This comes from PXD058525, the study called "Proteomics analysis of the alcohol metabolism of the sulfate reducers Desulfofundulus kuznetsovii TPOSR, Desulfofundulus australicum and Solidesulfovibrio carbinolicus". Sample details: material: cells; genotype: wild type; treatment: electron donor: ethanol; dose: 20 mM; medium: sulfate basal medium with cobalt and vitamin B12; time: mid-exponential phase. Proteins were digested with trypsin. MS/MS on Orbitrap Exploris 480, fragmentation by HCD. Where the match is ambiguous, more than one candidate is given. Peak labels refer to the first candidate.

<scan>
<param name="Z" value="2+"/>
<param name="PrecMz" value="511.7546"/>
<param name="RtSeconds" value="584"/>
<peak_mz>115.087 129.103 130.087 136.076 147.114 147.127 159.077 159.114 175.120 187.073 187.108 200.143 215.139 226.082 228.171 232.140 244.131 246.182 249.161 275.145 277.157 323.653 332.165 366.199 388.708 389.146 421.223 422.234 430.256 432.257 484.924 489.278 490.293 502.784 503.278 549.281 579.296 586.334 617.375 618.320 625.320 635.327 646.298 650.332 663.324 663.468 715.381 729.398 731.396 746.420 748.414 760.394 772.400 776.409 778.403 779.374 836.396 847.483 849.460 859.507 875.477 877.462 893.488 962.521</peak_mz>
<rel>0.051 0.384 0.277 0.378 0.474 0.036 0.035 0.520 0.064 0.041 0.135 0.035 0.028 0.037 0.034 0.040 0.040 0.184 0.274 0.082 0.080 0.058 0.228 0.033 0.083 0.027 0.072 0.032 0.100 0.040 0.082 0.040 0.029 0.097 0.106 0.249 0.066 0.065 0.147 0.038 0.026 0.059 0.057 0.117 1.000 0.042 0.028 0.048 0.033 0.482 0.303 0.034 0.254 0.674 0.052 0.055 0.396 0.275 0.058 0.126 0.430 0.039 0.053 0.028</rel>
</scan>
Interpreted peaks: 159.11 a2; 836.40 y8; 772.40 y8-CH4SO; 187.11 b2; 650.33 y6; 579.30 y5; 586.33 y6-CH4SO; 175.12 y1; 779.37 y7; 432.26 y4; 232.14 y2; 244.13 b3; 715.38 y7-CH4SO
Match: SVGEAM(ox)SIGR (99%)
Modifications: oxidation on M6
Molecular formula: C40H71N13O16S
Calculated monoisotopic mass: 1021.4862 Da
Error: +8.2 ppm
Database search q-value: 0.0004
Source protein: Carbamoyl phosphate synthase large chain (carB, A0A4P6HKI8)